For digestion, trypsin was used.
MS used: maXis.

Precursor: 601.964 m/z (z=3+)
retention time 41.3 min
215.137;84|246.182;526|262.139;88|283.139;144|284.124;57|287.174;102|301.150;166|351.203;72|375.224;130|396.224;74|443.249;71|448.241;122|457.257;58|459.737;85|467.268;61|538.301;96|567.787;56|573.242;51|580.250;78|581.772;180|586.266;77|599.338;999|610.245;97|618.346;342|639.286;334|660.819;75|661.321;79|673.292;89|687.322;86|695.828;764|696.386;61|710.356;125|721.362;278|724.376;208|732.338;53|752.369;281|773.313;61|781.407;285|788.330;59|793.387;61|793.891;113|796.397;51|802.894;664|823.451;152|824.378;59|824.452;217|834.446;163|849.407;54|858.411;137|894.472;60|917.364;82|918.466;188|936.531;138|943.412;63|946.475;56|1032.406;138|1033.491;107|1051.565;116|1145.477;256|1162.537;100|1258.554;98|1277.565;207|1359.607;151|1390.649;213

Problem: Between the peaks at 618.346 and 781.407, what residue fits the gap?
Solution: Spacing 163.061 -> tyrosine (Y), residue mass 163.063.

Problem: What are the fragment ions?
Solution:
m/z 695.828: y12²⁺
m/z 802.894: y14²⁺
m/z 246.182: y2
m/z 618.346: y6
m/z 639.286: y11²⁺
m/z 781.407: y7
m/z 752.369: y13²⁺
m/z 1390.649: y12
m/z 1277.565: y11
m/z 918.466: y8
m/z 581.772: y10²⁺
m/z 301.150: b3
m/z 283.139: b3-H2O
m/z 858.411: y15-NH3²⁺
m/z 448.241: y4
m/z 793.891: y14-H2O²⁺
m/z 1033.491: y9
m/z 1162.537: y10
m/z 459.737: y8²⁺
m/z 215.137: TI internal
m/z 396.224: b4-H2O
m/z 443.249: TILD internal
m/z 284.124: b3-NH3

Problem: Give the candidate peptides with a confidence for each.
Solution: AQTILDEDHYGLSDVK (0.99)

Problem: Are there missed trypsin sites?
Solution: Missed cleavages: none.

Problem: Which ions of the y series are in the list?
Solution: y2, y4, y6, y7, y8, y9, y10, y11, y12, y13 and y14.

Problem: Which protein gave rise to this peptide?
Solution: Lon protease homolog 1, mitochondrial (LON1, P93655), residues 424 to 439; it is shared, with other genes numbering 4.